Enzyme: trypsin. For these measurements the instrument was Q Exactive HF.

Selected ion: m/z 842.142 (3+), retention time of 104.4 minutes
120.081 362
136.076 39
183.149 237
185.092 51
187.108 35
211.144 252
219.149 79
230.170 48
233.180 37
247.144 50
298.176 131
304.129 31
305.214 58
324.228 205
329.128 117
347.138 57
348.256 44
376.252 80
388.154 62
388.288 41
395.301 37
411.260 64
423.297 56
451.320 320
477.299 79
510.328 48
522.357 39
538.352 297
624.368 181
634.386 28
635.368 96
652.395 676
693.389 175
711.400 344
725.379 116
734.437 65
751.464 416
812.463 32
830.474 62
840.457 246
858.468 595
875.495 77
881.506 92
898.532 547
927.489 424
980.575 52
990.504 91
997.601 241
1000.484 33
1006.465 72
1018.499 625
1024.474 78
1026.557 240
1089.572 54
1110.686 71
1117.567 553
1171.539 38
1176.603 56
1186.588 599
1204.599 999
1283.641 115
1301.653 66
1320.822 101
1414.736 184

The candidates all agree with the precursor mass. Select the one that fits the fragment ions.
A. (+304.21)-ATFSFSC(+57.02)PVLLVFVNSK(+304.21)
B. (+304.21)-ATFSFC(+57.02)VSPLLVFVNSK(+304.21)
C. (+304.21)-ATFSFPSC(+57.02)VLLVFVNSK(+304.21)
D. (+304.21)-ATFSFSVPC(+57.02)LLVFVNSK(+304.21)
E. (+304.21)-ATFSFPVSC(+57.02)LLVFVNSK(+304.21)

Select B ((+304.21)-ATFSFC(+57.02)VSPLLVFVNSK(+304.21)). Matched ions (b and y): 14 for A, 18 for B, 14 for C, 14 for D and 14 for E.

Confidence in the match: 0.99
What each peak is: 1204.599 b8, 652.395 y3, 1018.499 b6, 1186.588 b8-H2O, 858.468 b5, 1117.567 b7, 898.532 y5, 751.464 y4, 120.081 imm. F, 711.400 b4, 451.320 y1, 538.352 y2, 211.144 internal-PL, 840.457 b5-H2O, 997.601 y6, 183.149 internal-PL-CO, 324.228 internal-PLL, 1414.736 b10, 624.368 b3, 693.389 b4-H2O, 298.176 internal-SPL, 329.128 internal-C(+57.02)VS-H2O, 1283.641 b9-H2O, 1320.822 y9, 635.368 y3-NH3, 881.506 y5-NH3, 990.504 a6, 376.252 b1, 477.299 b2, 219.149 internal-VF-CO, 1110.686 y7, 1301.653 b9, 734.437 y4-NH3, 411.260 internal-SPLL, 830.474 a5, 305.214 cleaved tag, 347.138 internal-C(+57.02)VS, 1176.603 a8, 423.297 internal-PLLV, 1089.572 a7, 980.575 y6-NH3, 185.092 internal-SP, 247.144 internal-VF, 348.256 a1, 187.108 internal-VS, 1000.484 b6-H2O, 634.386 y3-H2O